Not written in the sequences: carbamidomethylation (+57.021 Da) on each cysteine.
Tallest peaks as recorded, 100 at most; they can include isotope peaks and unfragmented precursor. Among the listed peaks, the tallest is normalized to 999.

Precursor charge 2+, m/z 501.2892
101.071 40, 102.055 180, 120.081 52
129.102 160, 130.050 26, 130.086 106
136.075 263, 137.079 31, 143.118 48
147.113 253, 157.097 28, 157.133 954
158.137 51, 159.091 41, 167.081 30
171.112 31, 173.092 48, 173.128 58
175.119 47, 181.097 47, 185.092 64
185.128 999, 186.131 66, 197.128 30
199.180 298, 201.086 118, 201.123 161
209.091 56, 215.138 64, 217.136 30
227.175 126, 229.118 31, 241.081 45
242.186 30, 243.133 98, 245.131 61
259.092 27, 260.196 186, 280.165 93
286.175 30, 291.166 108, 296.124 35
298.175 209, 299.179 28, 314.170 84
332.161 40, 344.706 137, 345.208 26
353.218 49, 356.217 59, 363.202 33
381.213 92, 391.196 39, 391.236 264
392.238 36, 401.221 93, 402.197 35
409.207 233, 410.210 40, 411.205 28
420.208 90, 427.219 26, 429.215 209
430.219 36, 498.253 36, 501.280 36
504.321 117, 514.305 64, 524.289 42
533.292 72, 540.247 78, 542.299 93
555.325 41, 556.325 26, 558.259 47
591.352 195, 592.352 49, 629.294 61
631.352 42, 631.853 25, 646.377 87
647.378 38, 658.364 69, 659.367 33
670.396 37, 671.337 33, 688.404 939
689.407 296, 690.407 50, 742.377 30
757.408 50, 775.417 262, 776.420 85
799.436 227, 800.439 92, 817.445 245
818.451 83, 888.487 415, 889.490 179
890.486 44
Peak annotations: 102.055 E immonium, 129.102 y1-H2O, 130.086 y1-NH3, 147.113 y1, 157.097 int. PS-CO, 157.133 a2, 158.137 a2 isotope, 167.081 int. PS-H2O, 173.092 int. AE-CO, 173.128 int. SL-CO, 185.092 int. PS, 185.128 b2, 186.131 b2 isotope, 201.086 int. AE, 201.123 int. SL, 217.136 int. LM-CO, 242.186 y2-H2O, 245.131 int. LM, 260.196 y2, 280.165 int. PSL-H2O, 286.175 a3, 298.175 int. PSL, 299.179 int. PSL isotope, 314.170 b3, 332.161 int. SLM, 344.706 y6++, 345.208 y6++ isotope, 391.236 y3, 392.238 y3 isotope, 427.219 int. EPSL, 429.215 int. PSLM, 430.219 int. PSLM isotope, 498.253 b5, 504.321 y4, 542.299 int. PSLML, 591.352 y5, 592.352 y5 isotope, 670.396 y6-H2O, 688.404 y6, 689.407 y6 isotope, 690.407 y6 2nd isotope, 742.377 b7, 799.436 y7-H2O, 800.439 y7-H2O isotope, 817.445 y7, 818.451 y7 isotope, 888.487 y8, 889.490 y8 isotope, 890.486 y8 2nd isotope
Top candidate: LAEPSLMLK
Confidence: 0.99
Chemical formula: C45H80N10O13S
Precursor mass error: +1.1 ppm
Explained intensity: 69%
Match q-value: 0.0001
Neutral mass: 1000.564 Da
Order not fixed by the main ion series: none

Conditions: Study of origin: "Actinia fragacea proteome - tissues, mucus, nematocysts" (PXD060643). The sample analysed here came from Actinia fragacea. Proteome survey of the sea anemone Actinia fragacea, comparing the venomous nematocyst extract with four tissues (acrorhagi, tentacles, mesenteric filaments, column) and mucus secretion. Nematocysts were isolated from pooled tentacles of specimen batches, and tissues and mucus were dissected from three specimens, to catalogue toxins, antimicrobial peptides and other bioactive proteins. Sample details: material: nematocysts; extract: SDT buffer protein extract, trypsin digest. Digestion enzyme: trypsin. Spectra from Q Exactive HF.